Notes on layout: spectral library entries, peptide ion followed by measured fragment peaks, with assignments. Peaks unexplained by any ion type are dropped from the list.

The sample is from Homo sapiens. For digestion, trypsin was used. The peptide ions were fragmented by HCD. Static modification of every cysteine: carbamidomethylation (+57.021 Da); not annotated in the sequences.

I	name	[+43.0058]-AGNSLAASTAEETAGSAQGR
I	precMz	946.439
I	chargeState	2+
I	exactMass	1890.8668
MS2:
(172.07,12) b2
(175.12,19) y1
(232.14,22) y2
(241.09,21) internal GNS-H2O
(259.10,14) internal GNS
(286.11,34) b3
(355.14,100) b4-H2O
(360.20,20) y3
(373.15,60) b4
(431.24,17) y4
(468.22,78) b5-H2O
(486.23,30) b5
(518.27,15) y5
(540.24,14) b6-NH3
(557.27,50) b6
(575.29,56) y6
(628.31,16) b7
(646.33,27) y7
(747.38,40) y8
(876.42,33) y9
(1005.46,38) y10
(1076.50,58) y11
(1177.55,40) y12
(1228.56,12) b13-H2O
(1246.56,11) b13
(1264.57,79) y13
(1335.62,79) y14
(1388.65,11) y15-H2O
(1406.65,79) y15
Confidence: 0.99

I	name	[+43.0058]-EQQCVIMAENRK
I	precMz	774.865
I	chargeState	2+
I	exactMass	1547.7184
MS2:
(129.10,20) y1-H2O
(173.06,37) b1
(301.11,34) b2
(417.25,38) y3
(429.17,18) b3
(546.30,23) y4
(589.20,22) b4
(617.34,57) y5
(680.33,16) y11-NH3(2+)
(730.36,22) y6-H2O
(748.38,96) y6
(861.46,100) y7
(960.53,52) y8
(1120.56,63) y9
(1248.62,25) y10
Confidence: 0.99